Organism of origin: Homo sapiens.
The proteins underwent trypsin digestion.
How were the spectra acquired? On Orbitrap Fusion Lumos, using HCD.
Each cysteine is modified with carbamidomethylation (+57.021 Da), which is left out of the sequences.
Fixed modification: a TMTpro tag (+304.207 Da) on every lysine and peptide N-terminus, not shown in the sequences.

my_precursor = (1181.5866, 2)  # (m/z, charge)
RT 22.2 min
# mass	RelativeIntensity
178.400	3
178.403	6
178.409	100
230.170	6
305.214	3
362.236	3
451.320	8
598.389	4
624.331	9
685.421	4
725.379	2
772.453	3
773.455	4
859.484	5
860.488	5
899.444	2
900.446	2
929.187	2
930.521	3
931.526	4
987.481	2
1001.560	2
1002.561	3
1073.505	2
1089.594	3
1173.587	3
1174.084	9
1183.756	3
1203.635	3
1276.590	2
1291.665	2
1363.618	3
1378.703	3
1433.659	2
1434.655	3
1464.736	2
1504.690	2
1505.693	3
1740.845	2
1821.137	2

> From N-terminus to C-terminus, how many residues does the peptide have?
Residue count: 18.

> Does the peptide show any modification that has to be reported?
No modifications to list.

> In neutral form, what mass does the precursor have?
Mass (neutral) 2361.159 Da, computed as (m/z − 1.00728) × 2.

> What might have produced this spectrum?
GFDTSSSSSNSAASSSFK
Est. probability: 99%
Could also be: none found

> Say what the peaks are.
  305.214 whole tag
  362.236 b1
  451.320 y1
  598.389 y2
  624.331 b3
  685.421 y3
  725.379 b4
  772.453 y4
  859.484 y5
  860.488 y5 M+1
  899.444 b6
  930.521 y6
  1001.560 y7
  1073.505 b8

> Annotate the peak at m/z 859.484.
m/z 859.484 is assigned as y5, that is, the last 5 residues (SSSFK), charge 1+.

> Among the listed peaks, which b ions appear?
b1, b3, b4, b6 and b8.